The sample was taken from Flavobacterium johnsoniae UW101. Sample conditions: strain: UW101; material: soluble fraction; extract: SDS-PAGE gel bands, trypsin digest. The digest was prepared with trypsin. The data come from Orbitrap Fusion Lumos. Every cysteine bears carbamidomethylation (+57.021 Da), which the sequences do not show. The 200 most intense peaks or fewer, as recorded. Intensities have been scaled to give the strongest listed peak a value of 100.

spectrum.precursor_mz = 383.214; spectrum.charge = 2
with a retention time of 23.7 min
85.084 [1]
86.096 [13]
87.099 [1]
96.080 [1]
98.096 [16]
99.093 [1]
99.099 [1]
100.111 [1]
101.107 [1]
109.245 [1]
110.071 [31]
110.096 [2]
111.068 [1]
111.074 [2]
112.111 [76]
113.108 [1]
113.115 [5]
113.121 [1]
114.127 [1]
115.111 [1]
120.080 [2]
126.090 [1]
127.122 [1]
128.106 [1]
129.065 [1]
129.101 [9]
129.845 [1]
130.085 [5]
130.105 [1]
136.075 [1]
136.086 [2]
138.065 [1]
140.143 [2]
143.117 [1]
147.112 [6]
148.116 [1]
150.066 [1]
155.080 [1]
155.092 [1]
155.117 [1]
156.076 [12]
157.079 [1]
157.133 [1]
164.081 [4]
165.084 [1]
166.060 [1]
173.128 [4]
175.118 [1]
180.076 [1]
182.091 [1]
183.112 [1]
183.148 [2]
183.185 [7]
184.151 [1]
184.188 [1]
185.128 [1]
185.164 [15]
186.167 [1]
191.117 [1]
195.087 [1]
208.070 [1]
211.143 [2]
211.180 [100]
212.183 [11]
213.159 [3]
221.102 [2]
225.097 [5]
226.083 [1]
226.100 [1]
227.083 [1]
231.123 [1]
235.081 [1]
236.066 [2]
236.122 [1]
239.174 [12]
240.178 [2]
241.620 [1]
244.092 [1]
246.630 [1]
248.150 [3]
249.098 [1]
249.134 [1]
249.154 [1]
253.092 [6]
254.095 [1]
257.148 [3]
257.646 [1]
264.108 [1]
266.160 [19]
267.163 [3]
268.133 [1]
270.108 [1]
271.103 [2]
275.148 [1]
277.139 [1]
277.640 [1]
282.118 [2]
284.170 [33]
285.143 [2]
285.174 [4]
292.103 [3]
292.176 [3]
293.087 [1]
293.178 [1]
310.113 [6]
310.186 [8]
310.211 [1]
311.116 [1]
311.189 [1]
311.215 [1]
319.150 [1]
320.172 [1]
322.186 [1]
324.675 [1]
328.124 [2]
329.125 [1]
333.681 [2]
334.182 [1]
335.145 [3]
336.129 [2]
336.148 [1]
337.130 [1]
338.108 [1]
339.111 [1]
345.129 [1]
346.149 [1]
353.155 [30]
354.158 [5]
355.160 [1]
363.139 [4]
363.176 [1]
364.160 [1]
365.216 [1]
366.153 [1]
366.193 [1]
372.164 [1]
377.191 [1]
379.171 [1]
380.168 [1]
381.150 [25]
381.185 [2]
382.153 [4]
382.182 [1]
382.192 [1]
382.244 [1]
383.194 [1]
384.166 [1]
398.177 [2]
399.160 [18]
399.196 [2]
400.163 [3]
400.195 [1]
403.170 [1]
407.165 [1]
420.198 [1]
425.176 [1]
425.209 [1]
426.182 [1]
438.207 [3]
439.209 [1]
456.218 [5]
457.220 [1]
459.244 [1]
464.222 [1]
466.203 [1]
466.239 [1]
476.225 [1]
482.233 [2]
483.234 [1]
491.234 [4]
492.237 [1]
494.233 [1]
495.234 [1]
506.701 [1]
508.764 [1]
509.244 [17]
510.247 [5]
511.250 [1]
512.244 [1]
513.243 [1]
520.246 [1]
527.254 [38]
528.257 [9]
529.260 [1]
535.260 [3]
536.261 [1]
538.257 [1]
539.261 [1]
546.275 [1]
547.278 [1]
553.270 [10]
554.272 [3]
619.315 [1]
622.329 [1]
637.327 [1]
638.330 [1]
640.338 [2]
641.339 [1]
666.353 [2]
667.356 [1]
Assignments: no ion series assigned
Potential peptides: not identified
Neutral mass: 764.413 Da